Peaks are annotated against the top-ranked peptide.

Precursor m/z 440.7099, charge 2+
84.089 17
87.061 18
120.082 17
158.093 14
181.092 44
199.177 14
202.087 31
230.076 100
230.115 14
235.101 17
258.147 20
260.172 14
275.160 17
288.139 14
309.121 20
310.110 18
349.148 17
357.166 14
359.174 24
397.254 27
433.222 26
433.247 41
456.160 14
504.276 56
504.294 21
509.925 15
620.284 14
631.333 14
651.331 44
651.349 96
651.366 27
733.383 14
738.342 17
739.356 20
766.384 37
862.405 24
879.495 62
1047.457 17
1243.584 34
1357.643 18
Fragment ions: 433.247 y4; 504.276 y5; 651.349 y6; 766.384 y7; 230.076 b2; 258.147 y2-NH3; 349.148 a3; 230.115 internal ASA; 120.082 F immonium
Candidate sequences:
1. [Carbamidomethyl]-GDFASAQK | 70%
2. GD[Carbamidomethyl]FASAQK | 15%
3. anything else | 15%

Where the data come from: Recorded for this sample: organism: Helicobacter pylori. Protease for the digest: trypsin.